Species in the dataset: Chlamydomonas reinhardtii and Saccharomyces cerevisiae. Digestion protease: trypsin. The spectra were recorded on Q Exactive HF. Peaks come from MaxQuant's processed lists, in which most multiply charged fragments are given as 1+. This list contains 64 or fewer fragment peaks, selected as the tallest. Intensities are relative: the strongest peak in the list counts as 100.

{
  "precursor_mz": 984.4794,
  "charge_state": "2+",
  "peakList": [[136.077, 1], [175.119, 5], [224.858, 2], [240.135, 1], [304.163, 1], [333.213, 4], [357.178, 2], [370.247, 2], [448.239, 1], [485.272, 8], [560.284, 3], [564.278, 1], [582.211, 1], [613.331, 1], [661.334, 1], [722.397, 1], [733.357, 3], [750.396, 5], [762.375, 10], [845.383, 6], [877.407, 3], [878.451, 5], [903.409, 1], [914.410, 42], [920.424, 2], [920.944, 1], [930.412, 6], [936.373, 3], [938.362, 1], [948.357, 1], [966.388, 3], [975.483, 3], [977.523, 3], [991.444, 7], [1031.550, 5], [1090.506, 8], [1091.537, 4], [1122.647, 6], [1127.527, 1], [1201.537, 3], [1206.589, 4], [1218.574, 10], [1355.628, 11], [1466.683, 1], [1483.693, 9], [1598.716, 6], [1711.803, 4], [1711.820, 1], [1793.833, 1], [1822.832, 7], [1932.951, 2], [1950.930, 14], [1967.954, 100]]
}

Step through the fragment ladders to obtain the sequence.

The neutral mass calculated from the precursor m/z 984.4794 and charge 2+ is 1966.944 Da.

The y-ion series, read from the C-terminus, with a start of 19.018 (water plus a proton):
y1 175.119: +156.101 = R
y2 304.163: +129.044 = E
y4 560.284: +256.121 = a gap consistent with Q + Q
y5 661.334: +101.050 = T
y6 762.375: +101.041 = T
y7 877.407: +115.032 = D
y8 991.444: +114.037 = N
y9 1090.506: +99.062 = V
y10 1218.574: +128.068 = Q
y11 1355.628: +137.054 = H
y12 1483.693: +128.065 = Q
y13 1598.716: +115.023 = D
y14 1711.803: +113.087 = L/I
Delta mass, final y ion to intact peptide (MH+): 256.15 = possibly K + Q

b ions in order from the N-terminus, measured from a proton (1.007):
b ion 370.247: +369.240 = an unread stretch
b ion 485.272: +115.025 = D
b ion 613.331: +128.059 = Q
b ion 750.396: +137.065 = H
b ion 878.451: +128.055 = Q
b ion 977.523: +99.072 = V
b ion 1206.589: +229.066 = possibly D + N
b ion 1793.833: +587.244 = an unread stretch
Remainder from the last b ion to MH+ minus water: 156.11 = R

These singly charged ions give only part of the sequence: <gap 256.15>LDQHQVNDTT<gap 256.121>ER. Read L as L or I.

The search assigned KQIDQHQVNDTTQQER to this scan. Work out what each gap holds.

KQ accounts for the 256.15 gap (calc. 256.154).
QQ accounts for the 256.121 gap (calc. 256.117).
Total: 1966.946 Da calculated, 1966.944 Da from the precursor.

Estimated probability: 99%
Peak labels:
  175.119 y1
  240.135 b2-NH3
  304.163 y2
  357.178 internal QID
  370.247 b3
  485.272 b4
  560.284 y4
  613.331 b5
  661.334 y5
  722.397 a6
  733.357 b6-NH3
  750.396 b6
  762.375 y6
  877.407 y7
  878.451 b7
  920.424 y15++
  975.483 precursor-H2O++
  977.523 b8
  991.444 y8
  1090.506 y9
  1201.537 y10-NH3
  1206.589 b10
  1218.574 y10
  1355.628 y11
  1466.683 y12-NH3
  1483.693 y12
  1598.716 y13
  1711.803 y14
  1793.833 b15
  1822.832 y15-NH3
  1967.954 precursor